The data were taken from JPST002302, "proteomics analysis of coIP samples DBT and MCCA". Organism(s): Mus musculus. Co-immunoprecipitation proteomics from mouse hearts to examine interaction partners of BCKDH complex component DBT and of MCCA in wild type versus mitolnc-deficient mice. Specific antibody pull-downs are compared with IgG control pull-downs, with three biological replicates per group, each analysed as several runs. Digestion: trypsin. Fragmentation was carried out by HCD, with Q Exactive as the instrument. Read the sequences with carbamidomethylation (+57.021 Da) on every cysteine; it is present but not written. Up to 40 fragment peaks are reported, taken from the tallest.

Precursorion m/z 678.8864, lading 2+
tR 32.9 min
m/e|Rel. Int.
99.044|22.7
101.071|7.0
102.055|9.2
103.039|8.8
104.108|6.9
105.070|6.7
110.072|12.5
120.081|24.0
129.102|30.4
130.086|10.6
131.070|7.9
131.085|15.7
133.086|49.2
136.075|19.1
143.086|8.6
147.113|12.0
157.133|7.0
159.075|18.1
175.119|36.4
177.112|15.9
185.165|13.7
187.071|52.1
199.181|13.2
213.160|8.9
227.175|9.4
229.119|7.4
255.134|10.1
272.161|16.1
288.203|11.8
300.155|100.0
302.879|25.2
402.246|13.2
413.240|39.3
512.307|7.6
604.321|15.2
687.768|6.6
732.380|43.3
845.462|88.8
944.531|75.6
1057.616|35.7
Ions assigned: 175.12: y1+ +R; 288.20: y2+ +I; 402.25: y3+ +N; 604.32: y4+ +W[+15.9949]; 732.38: y5+ +Q; 845.46: y6+ +I; 944.53: y7+ +V; 1057.62: y8+ +L; 187.07: b2+ +DA; 300.16: b3+ +L; 413.24: b4+ +L; 512.31: b5+ +V; 159.08: a2+; 272.16: a3+; 185.17: int LV-CO; 199.18: int LL-CO; 213.16: int LV; 227.18: int LL; 101.07: imm(Q)
Suggested sequence: DALLVIQW[+15.9949]NIR
Estimated confidence: fairly high
Could also be: none
Calculated mass: 1355.7561 Da | Bonds covered: 9 of 10 | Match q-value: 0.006 | Precursor neutral mass: 1355.758 Da